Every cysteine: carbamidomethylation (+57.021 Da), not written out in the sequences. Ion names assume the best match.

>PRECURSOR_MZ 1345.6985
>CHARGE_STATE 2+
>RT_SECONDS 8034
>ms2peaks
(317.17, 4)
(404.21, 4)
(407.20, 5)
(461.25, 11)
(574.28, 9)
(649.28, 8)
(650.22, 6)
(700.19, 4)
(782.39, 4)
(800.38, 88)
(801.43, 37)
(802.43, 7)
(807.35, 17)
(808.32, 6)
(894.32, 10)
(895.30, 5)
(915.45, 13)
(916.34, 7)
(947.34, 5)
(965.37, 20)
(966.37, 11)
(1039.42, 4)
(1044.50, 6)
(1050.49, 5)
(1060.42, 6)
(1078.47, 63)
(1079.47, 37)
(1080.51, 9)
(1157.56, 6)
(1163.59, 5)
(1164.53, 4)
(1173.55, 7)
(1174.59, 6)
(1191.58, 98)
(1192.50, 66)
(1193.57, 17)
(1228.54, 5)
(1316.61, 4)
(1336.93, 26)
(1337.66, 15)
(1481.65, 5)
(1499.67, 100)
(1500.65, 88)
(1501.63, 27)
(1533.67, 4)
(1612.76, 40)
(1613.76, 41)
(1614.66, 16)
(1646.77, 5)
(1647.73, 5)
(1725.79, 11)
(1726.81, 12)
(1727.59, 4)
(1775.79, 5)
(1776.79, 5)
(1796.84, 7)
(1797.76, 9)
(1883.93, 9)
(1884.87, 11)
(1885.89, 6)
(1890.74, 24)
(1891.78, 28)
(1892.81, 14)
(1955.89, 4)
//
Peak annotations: y3 at 317.17, y4 at 404.21, y5 at 461.25, y6 at 574.28, y8 at 800.38, y9 at 915.45, y10 at 1044.50, y11 at 1157.56, y12 at 1228.54, y15 at 1499.67, y16 at 1612.76, y17 at 1725.79, y18 at 1796.84, y19 at 1883.93, b3 at 407.20, b5 at 649.28, b7 at 807.35, b8 at 894.32, b9 at 965.37, b10 at 1078.47, b11 at 1191.58, b15 at 1533.67, b16 at 1646.77, b17 at 1775.79, b18 at 1890.74, y8-H2O at 782.39, y15-H2O at 1481.65, b9-H2O at 947.34, b10-H2O at 1060.42, b11-H2O at 1173.55, a10 at 1050.49, a11 at 1163.59, precursor-H2O²⁺ at 1336.93, precursor-NH3²⁺ at 1337.66, y8 iso1 at 801.43, b7 iso1 at 808.32, b8 iso1 at 895.30, y9 iso1 at 916.34, b9 iso1 at 966.37, b10 iso1 at 1079.47, b11 iso1 at 1192.50, y15 iso1 at 1500.65, y16 iso1 at 1613.76, b16 iso1 at 1647.73, y17 iso1 at 1726.81, b17 iso1 at 1776.79, y18 iso1 at 1797.76, y19 iso1 at 1884.87, b18 iso1 at 1891.78
Suggested sequence: KYDLESASAILPSSALEDPELGSLGK [0.99]
Monoisotopic mass: 2689.3698 Da
Intensity explained: 89%
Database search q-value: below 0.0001
Source protein: Rab11 family-interacting protein 5 (Rab11fip5, Q8R361)
Residues whose order the peaks leave open: K1-D3, L4-E5, S6-A7, P12-S14, P19-E20, L24-K26

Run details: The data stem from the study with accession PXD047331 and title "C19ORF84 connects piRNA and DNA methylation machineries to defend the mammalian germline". The sample analysed here came from Mus musculus. Cleavage enzyme: trypsin. The instrument in this experiment was Orbitrap Fusion Lumos; ions were fragmented by HCD. Fragment m/z values are accurate only to about 0.5.